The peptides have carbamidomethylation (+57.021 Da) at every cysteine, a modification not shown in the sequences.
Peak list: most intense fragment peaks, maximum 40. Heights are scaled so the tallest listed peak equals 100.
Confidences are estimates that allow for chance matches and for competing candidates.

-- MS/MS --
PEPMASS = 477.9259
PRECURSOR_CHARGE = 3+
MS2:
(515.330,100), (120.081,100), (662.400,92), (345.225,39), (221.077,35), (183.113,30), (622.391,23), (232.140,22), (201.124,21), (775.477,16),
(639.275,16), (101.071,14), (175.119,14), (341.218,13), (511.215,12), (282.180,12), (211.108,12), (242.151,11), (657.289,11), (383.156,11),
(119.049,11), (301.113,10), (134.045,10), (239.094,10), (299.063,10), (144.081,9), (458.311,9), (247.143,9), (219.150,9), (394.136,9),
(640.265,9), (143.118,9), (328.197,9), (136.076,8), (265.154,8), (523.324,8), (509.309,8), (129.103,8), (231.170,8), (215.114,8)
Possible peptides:
  EVGDQQLFGILGR (secure)
Chemical formula: C63H102N18O20 | Theoretical neutral mass: 1430.7518 Da | Error: +2.9 ppm | Bond coverage: 7 of 12 | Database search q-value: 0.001 | Protein match: Curli production assembly/transport component CsgG family protein (C7S16_3768, A0AAW9D706) | Residues: 132-144 | Species: Burkholderia thailandensis | Precursor neutral mass: 1430.756 Da
Assignments:
175.119  y1
232.140  y2
345.225  y3
458.311  y4
515.330  y5
662.400  y6
775.477  y7
657.289  b6
215.114  y2-NH3
328.197  y3-NH3
211.108  b2-H2O
383.156  b4-H2O
511.215  b5-H2O
639.275  b6-H2O
640.265  b6-NH3
201.124  a2
242.151  internal QL
301.113  internal GDQ
341.218  internal GILG
101.071  imm. Q
120.081  imm. F

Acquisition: Organisms in this study: Homo sapiens and Burkholderia thailandensis. The sample: extract: total lysate (input); fraction: gel band 9. For digestion, trypsin was used. The instrument used was Q Exactive.